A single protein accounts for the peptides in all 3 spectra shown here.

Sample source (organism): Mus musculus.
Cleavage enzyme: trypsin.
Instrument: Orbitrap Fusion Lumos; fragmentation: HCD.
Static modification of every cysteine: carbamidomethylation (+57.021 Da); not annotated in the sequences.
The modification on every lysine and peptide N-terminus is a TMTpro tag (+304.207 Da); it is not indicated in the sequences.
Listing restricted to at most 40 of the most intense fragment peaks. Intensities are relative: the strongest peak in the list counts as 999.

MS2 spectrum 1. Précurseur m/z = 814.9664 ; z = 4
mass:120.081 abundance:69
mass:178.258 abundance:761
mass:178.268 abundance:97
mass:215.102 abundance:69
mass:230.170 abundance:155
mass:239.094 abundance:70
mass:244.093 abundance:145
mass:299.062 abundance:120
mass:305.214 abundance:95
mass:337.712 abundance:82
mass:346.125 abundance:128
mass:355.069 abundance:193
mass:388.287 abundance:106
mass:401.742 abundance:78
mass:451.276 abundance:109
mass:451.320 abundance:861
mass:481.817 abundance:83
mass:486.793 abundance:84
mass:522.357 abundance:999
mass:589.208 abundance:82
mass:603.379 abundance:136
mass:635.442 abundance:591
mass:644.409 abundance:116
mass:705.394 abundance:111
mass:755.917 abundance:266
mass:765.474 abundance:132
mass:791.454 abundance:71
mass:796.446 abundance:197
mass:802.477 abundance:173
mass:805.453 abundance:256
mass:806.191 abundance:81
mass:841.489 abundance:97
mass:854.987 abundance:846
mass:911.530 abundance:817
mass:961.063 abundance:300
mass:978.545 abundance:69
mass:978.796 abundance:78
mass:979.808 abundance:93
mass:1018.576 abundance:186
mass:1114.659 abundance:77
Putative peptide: GAGIAQVAAATGHTVVLVDQTEDILAK
Conf.: 0.99
Peak annotations: VD internal at 215.102, DQ internal at 244.093, cleaved tag at 305.214, TED internal at 346.125, y1+ at 451.320, y2+ at 522.357, b4+ at 603.379, y3+ at 635.442, b13++ at 705.394, b14++ at 755.917, b15-H2O++ at 796.446, b6+ at 802.477, b15++ at 805.453, b16++ at 854.987, b17++ at 911.530, b18++ at 961.063, b19++ at 1018.576, b10+ at 1114.659

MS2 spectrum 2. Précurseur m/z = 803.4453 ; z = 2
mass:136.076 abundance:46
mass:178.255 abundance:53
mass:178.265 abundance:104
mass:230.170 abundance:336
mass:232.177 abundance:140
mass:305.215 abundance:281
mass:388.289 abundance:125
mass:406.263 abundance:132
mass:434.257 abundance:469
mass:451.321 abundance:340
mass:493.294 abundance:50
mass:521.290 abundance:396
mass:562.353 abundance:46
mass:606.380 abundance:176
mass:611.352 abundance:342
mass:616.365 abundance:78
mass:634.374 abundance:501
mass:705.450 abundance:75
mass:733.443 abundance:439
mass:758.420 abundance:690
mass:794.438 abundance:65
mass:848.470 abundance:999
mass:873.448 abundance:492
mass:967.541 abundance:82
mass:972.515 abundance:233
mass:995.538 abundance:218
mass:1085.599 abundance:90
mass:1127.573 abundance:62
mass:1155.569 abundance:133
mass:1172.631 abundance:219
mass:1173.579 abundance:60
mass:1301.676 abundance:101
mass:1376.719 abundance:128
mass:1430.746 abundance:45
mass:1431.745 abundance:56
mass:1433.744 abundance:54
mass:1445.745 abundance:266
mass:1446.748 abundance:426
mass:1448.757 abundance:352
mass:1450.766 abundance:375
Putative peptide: ESLVDFCK
Conf.: 0.99
Peak annotations: cleaved tag at 305.215, a1+ at 406.263, b1+ at 434.257, y1+ at 451.321, a2+ at 493.294, b2+ at 521.290, a3+ at 606.380, y2+ at 611.352, b3-H2O+ at 616.365, b3+ at 634.374, a4+ at 705.450, b4+ at 733.443, y3+ at 758.420, parent-H2O++ at 794.438, b5+ at 848.470, y4+ at 873.448, a6+ at 967.541, y5+ at 972.515, b6+ at 995.538, y6+ at 1085.599, a7+ at 1127.573, b7+ at 1155.569, y7+ at 1172.631

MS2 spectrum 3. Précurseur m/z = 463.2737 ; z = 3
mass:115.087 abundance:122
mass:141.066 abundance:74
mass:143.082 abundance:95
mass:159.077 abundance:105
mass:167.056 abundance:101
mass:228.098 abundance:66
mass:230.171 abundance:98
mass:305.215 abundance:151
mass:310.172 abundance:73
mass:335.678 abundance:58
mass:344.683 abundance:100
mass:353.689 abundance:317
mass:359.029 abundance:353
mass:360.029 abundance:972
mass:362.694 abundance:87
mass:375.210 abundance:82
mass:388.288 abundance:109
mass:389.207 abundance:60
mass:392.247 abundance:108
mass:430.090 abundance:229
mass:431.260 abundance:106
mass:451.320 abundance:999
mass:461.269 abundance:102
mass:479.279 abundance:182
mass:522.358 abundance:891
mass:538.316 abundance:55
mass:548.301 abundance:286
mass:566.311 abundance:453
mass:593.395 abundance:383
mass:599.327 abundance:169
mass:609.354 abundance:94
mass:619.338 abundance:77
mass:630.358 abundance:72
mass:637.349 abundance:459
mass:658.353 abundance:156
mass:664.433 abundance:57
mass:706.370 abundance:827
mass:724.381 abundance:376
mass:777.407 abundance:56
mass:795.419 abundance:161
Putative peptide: SSSASAAAK
Conf.: 0.99
Peak annotations: AA-CO internal at 115.087, SA-H2O internal at 141.066, AA internal at 143.082, SA internal at 159.077, cleaved tag at 305.215, b1+ at 392.247, y1+ at 451.320, b2-H2O+ at 461.269, b2+ at 479.279, y2+ at 522.358, a3+ at 538.316, b3-H2O+ at 548.301, b3+ at 566.311, y3+ at 593.395, a4+ at 609.354, b4-H2O+ at 619.338, b4+ at 637.349, y4+ at 664.433, b5-H2O+ at 706.370, b5+ at 724.381, b6-H2O+ at 777.407, b6+ at 795.419

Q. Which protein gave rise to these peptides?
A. Hydroxyacyl-coenzyme A dehydrogenase, mitochondrial (Hadh, Q61425).

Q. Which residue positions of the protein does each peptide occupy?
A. SSSASAAAK (15-23), GAGIAQVAAATGHTVVLVDQTEDILAK (39-65), ESLVDFCK (195-202).

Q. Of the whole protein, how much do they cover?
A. 44 of 314 residues covered (14%).